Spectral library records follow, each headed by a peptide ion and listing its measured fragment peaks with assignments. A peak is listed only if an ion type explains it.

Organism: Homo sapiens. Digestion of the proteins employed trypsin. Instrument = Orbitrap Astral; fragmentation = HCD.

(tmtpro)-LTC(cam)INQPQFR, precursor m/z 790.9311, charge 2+
120.08 63 <Imm-F>
175.12 100 <y1>
305.21 76 <cleaved tag>
373.19 31 <int. PQF>
390.31 44 <a1>
418.30 49 <b1>
519.34 45 <b2>
530.27 30 <y4-NH3>
547.30 28 <y4>
675.36 57 <y5>
1034.56 31 <b6>
1062.51 84 <y8>
1163.56 76 <y9>
Probability: 0.98

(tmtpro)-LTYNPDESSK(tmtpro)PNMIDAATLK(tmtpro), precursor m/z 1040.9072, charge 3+
305.21 25 <cleaved tag>
418.30 79 <b1>
451.32 73 <y1>
519.35 100 <b2>
654.42 24 <a3>
665.45 91 <y3>
682.41 21 <b3>
736.49 36 <y4>
796.46 70 <b4>
807.52 82 <y5>
872.47 44 <b10(2+)>
905.54 29 <y11(2+)>
922.55 49 <y6>
949.07 41 <y12(2+)>
1008.53 46 <b6>
1034.91 79 <prec-H2O(3+)>
1157.60 33 <b15(2+)>
1163.14 74 <y16(2+)>
1193.13 66 <b16(2+)>
1220.17 53 <y17(2+)>
1224.61 29 <b8>
1270.16 27 <b18-H2O(2+)>
1352.21 57 <y19(2+)>
1377.78 75 <y10>
Probability: 0.99

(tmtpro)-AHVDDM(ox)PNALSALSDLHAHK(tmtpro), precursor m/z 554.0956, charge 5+
110.07 50 <Imm-H>
257.16 23 <b2(2+)>
366.17 17 <int. DLH>
421.72 33 <b5(2+)>
451.32 56 <y1>
455.28 23 <y5(2+)>
495.24 100 <b6(2+)>
556.31 20 <y7(2+)>
588.38 47 <y2>
600.79 34 <b8(2+)>
627.29 48 <b9-H2O(2+)>
636.30 38 <b9(2+)>
659.42 32 <y3>
691.89 55 <y10(2+)>
748.43 15 <y11(2+)>
796.48 22 <y4>
989.47 18 <b6>
Probability: 0.99

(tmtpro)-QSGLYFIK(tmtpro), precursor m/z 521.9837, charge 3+
120.08 47 <Imm-F>
136.07 86 <Imm-Y>
451.32 100 <y1>
515.98 13 <prec-H2O(3+)>
564.41 15 <y2>
577.32 29 <b3>
662.41 14 <a4>
690.41 34 <b4>
711.47 17 <y3>
835.46 5 <b5-H2O>
853.47 29 <b5>
Probability: 0.98

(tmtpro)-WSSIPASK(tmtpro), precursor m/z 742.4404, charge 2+
159.09 7 <Imm-W>
305.21 23 <cleaved tag>
451.32 37 <y1>
463.30 23 <a1>
491.29 41 <b1>
538.35 48 <y2>
578.32 12 <b2>
637.36 19 <a3>
647.34 14 <b3-H2O>
665.36 31 <b3>
688.43 7 <y4-H2O>
706.44 100 <y4>
750.45 32 <a4>
760.43 30 <b4-H2O>
778.44 42 <b4>
993.59 29 <y7>
Probability: 0.99